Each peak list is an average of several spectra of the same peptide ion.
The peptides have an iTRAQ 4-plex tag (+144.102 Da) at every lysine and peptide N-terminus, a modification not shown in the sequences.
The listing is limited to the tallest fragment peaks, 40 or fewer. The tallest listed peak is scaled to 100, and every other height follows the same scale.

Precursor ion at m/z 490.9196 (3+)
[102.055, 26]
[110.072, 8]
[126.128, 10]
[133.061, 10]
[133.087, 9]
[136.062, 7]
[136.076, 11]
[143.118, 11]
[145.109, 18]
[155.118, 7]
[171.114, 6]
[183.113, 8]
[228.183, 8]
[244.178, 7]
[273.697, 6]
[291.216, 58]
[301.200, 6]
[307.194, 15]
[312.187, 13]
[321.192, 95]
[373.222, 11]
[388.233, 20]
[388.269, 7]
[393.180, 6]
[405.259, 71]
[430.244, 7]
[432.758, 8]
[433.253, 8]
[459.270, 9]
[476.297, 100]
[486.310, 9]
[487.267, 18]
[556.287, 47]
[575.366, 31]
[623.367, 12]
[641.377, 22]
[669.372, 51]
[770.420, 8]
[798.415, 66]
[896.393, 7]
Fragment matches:
291.216: y(1)
405.259: y(2)
476.297: y(3)
575.366: y(4)
244.178: b(1)
373.222: b(2)
430.244: b(3)
487.267: b(4)
896.393: b(7)
388.233: y(2)-17
459.270: y(3)-17
556.287: b(5)-98
669.372: b(6)-98
798.415: b(7)-98
143.118: int VA-28
171.114: int VA
102.055: E immonium
145.109: whole tag
Proposed peptide: VEGGS(ph)LEVANK
Reliability: 99%
Lower-ranked matches: n/a
PTMs: phosphorylation on S5
Matched intensity: 66%

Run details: The origin of the sample is Plasmodium falciparum. For these spectra the fragmentation method was HCD.